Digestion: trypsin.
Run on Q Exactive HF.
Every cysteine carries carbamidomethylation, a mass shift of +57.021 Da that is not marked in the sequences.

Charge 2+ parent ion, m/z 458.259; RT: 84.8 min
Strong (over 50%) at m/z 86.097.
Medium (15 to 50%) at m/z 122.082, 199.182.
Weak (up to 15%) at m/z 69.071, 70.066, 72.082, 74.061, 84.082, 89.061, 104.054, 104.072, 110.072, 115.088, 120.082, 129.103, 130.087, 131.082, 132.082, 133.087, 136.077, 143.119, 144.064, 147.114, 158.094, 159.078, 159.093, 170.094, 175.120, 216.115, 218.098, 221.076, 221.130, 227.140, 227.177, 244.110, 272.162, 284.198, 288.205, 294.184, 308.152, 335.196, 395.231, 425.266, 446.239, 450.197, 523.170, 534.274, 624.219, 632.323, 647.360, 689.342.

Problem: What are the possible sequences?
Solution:
- ILGWGVDR, probability 0.90

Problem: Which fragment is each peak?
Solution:
86.097	immonium L/I
199.182	a2
227.177	b2
689.342	y6
446.239	y4
175.120	y1
159.093	immonium W
284.198	b3
216.115	GW-CO internal
632.323	y5
244.110	GW internal
72.082	immonium V
308.152	y5-NH3++
158.094	y1-NH3

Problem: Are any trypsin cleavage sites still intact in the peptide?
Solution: No, none.

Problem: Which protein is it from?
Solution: Cysteine proteinase, putative (IscW_ISCW005779, B7PNL8, Ixodes scapularis), residues 160 to 167 (not unique: other genes encoding it, 1).

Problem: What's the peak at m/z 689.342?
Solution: You are looking at y6 at m/z 689.342, which corresponds to the last 6 residues (GWGVDR), charge 1+.

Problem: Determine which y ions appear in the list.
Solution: y1, y4, y5 and y6.